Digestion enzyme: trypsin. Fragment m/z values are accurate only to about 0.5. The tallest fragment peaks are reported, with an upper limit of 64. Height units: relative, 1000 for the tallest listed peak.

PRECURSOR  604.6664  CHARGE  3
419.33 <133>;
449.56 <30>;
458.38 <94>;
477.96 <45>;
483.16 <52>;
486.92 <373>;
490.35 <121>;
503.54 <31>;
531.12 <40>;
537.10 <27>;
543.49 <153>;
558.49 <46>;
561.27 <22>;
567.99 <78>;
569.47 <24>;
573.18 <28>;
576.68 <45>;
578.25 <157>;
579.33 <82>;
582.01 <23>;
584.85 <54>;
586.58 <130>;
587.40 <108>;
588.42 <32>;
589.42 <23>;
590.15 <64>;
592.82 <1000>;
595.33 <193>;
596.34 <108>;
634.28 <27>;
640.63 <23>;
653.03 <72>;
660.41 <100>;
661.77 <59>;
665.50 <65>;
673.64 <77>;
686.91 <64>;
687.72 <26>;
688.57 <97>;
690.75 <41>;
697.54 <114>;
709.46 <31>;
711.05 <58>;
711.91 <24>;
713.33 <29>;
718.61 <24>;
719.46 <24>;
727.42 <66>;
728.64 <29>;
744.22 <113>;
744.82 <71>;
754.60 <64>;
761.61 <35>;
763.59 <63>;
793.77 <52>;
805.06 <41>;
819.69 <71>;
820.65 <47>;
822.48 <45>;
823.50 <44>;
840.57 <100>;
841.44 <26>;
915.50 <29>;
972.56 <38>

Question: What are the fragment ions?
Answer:
419.33 → y3
490.35 → y4
660.41 → y6
915.50 → y9
458.38 → y9 2+
972.56 → y10
486.92 → y10 2+
543.49 → y11 2+
727.42 → b7
840.57 → b8
697.54 → b15 2+
709.46 → b7-H2O
822.48 → b8-H2O
688.57 → b15-H2O 2+
841.44 → b8 isotope

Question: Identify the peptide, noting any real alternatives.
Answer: ANTPVIMIGPGTGLAPFR, 0.99